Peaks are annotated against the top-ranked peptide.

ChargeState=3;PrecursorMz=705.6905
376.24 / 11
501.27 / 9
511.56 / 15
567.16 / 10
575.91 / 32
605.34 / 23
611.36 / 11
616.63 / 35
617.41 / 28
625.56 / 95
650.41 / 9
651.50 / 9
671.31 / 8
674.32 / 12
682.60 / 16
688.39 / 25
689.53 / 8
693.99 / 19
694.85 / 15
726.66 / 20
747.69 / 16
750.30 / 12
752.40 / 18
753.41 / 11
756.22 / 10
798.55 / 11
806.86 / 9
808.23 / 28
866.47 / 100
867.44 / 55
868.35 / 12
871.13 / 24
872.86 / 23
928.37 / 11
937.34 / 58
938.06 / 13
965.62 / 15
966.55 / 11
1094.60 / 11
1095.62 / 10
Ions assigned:
y5 605.34
y6 752.40
y7 866.47
y8 965.62
y9 1094.60
y10++ 726.66
y11++ 808.23
y12++ 872.86
y13++ 937.34
b4 501.27
b6++ 511.56
b7++ 575.91
b8++ 625.56
b9++ 682.60
b10++ 756.22
b11++ 806.86
b8-H2O++ 616.63
y6 M+1 753.41
y7 M+1 867.44
y8 M+1 966.55
Candidate sequences:
* NQEEYK[+229.1629]EVNFTSELR (prob. 99%)
Theoretical neutral mass: 2114.0483 Da
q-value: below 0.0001
Organism: Homo sapiens

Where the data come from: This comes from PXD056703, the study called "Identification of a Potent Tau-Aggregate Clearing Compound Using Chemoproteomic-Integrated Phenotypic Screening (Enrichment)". The analysed material came from Homo sapiens. The sample: strain: SH-SY5Y; material: cell lysate; extract: streptavidin enrichment of probe-labelled proteins. Peptides were produced with trypsin as the protease. Recorded with CID fragmentation (instrument: Orbitrap Fusion Lumos). Fragment m/z values are accurate only to about 0.5.